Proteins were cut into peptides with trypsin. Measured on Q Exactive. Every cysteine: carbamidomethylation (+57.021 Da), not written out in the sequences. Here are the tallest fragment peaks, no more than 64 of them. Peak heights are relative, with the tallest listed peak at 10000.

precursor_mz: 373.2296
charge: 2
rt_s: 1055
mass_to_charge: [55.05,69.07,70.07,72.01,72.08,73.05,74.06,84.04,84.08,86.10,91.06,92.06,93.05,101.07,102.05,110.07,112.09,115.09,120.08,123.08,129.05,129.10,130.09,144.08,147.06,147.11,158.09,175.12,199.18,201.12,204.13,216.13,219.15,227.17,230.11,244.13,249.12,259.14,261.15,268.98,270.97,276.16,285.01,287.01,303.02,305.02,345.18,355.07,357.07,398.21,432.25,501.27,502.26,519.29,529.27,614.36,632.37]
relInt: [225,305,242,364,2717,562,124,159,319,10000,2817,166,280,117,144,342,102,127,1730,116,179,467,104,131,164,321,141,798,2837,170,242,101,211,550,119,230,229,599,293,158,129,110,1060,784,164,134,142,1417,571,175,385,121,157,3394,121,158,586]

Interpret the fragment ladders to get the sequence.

In neutral form, the 2+ precursor at m/z 373.2296 has a mass of 744.445 Da.

Here is the y series, read from the C-terminus and starting from water plus a proton (19.018):
y1 175.12: +156.10 = R
y2 276.16: +101.04 = T
y(n) 432.25: +156.09 = a gap (could be R, or G + V, in either order)
y(n) 519.29: +87.04 = S
y(n) 632.37: +113.08 = L/I
From the final y ion to the full peptide (MH+): 113.08 = L/I

So far the sequence reads LLS[156.09]TR, with masses in place of the unread parts. I and L are not distinguished.

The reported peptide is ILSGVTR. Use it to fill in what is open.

GV accounts for the 156.09 gap (calc. 156.090).
Total: 744.449 Da calculated, 744.445 Da from the precursor.

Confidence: almost certain, 99%
Fragment ions: 72.08 is imm(V); 74.06 is imm(T); 86.10 is imm(L/I); 112.09 is imm(R-NH3); 158.09 is y(1)-NH3; 175.12 is y(1); 199.18 is a(2); 201.12 is internal-LS; 227.17 is b(2); 244.13 is internal-SGV; 259.14 is y(2)-NH3; 276.16 is y(2); 345.18 is internal-SGVT; 432.25 is y(4); 501.27 is y(5)-H2O; 502.26 is y(5)-NH3; 519.29 is y(5); 614.36 is y(6)-H2O; 632.37 is y(6)